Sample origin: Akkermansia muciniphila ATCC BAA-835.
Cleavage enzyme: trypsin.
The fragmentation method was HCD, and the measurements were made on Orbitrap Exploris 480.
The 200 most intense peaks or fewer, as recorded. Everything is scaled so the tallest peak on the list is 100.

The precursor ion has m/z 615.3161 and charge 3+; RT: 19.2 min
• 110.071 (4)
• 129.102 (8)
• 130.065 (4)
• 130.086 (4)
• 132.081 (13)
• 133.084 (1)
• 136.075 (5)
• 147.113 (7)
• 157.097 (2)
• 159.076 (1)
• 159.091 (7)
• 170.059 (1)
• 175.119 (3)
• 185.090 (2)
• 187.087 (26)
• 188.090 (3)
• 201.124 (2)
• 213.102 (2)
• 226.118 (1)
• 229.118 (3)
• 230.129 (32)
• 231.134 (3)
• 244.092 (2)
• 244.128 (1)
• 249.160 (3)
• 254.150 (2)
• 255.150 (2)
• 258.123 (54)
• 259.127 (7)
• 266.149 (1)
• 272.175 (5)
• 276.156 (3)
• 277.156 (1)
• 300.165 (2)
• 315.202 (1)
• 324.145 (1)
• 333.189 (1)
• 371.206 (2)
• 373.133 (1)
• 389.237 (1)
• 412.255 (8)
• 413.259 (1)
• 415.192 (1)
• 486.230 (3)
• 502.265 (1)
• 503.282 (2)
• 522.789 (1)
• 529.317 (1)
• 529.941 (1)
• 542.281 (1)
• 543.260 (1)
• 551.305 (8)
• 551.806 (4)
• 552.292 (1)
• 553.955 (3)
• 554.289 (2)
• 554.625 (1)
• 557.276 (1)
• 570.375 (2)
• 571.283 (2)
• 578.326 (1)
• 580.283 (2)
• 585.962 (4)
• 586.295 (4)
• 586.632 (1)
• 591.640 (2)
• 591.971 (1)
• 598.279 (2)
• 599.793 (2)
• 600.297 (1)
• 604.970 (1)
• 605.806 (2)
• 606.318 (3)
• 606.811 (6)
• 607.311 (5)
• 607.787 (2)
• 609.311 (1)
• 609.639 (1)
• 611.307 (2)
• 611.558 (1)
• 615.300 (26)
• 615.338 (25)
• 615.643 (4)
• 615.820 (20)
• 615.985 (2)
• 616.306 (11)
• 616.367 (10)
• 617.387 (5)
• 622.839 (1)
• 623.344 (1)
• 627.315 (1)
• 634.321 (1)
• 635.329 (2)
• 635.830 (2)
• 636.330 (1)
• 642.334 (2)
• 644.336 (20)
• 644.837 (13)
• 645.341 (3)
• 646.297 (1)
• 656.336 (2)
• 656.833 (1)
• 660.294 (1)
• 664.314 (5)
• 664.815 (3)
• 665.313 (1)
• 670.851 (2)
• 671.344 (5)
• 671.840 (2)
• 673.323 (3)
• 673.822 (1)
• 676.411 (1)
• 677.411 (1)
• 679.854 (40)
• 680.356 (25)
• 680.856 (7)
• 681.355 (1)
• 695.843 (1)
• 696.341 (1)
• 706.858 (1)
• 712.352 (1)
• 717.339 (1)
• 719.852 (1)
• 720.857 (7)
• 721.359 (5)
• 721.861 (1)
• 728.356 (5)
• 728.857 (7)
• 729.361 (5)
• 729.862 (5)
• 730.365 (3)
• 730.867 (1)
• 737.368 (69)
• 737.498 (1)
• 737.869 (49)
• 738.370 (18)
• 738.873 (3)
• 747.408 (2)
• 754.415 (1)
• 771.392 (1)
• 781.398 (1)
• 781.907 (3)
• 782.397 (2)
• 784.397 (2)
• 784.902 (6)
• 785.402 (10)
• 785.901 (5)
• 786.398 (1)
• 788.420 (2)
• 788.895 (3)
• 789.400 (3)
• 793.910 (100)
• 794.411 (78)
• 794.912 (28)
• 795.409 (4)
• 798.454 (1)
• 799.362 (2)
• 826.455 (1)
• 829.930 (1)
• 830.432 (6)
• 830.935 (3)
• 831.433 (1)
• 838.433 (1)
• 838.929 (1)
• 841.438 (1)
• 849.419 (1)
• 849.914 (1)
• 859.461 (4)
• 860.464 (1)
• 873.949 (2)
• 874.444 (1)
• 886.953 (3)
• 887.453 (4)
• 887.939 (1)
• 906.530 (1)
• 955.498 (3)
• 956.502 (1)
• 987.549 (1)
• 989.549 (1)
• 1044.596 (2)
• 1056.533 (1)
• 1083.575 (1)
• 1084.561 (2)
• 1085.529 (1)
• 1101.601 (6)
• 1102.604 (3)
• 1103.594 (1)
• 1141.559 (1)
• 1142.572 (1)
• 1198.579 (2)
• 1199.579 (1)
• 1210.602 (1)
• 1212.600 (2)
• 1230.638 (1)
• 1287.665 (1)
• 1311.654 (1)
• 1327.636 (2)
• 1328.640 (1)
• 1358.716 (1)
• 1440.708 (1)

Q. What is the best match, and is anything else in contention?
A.
1. AWLDAGEGGKARENLEK	99%

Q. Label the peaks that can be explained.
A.
* 147.113 = y1
* 276.156 = y2
* 389.237 = y3
* 503.282 = y4
* 788.420 = y6
* 859.461 = y7
* 987.549 = y8
* 1044.596 = y9
* 522.789 = y9(2+)
* 1101.601 = y10
* 551.305 = y10(2+)
* 1230.638 = y11
* 1287.665 = y12
* 644.336 = y12(2+)
* 1358.716 = y13
* 679.854 = y13(2+)
* 737.368 = y14(2+)
* 793.910 = y15(2+)
* 886.953 = y16(2+)
* 258.123 = b2
* 371.206 = b3
* 486.230 = b4
* 557.276 = b5
* 1212.600 = b12
* 606.811 = b12(2+)
* 728.356 = b14(2+)
* 784.902 = b15(2+)
* 849.419 = b16(2+)
* 129.102 = y1-H2O
* 130.086 = y1-NH3
* 771.392 = y6-NH3
* 841.438 = y7-H2O
* 1083.575 = y10-H2O
* 1084.561 = y10-NH3
* 635.329 = y12-H2O(2+)
* 670.851 = y13-H2O(2+)
* 728.857 = y14-NH3(2+)
* 785.402 = y15-NH3(2+)
* 230.129 = a2
* 609.311 = precursor-H2O(3+)
* 201.124 = internal LD-CO
* 229.118 = internal LD
* 244.092 = internal EN
* 373.133 = internal DAGE
* 413.259 = internal GKAR
* 159.091 = imm. W
* 231.134 = a2 M+1
* 259.127 = b2 M+1
* 551.806 = y10(2+) M+1
* 607.311 = b12(2+) M+1
* 635.830 = y12-H2O(2+) M+1
* 636.330 = y12-H2O(2+) M+2
* 644.837 = y12(2+) M+1
* 645.341 = y12(2+) M+2
* 680.356 = y13(2+) M+1
* 680.856 = y13(2+) M+2
* 681.355 = y13(2+) M+3
* 729.361 = y14-NH3(2+) M+1
* 729.862 = y14-NH3(2+) M+2
* 730.365 = y14-NH3(2+) M+3
* 737.869 = y14(2+) M+1
* 738.370 = y14(2+) M+2
* 738.873 = y14(2+) M+3
* 785.901 = y15-NH3(2+) M+1
* 786.398 = y15-NH3(2+) M+2
* 794.411 = y15(2+) M+1
* 794.912 = y15(2+) M+2
* 795.409 = y15(2+) M+3
* 849.914 = b16(2+) M+1
* 860.464 = y7 M+1
* 887.453 = y16(2+) M+1
* 1102.604 = y10 M+1

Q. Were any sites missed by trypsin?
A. Cleavage was missed after K10 and R12, for a total of 2.

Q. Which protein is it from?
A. Tetratricopeptide TPR_2 repeat protein (Amuc_1716, B2UMH8), residues 393 to 409.

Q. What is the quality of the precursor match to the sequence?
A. +2.2 ppm, based on a calculated m/z of 615.3148.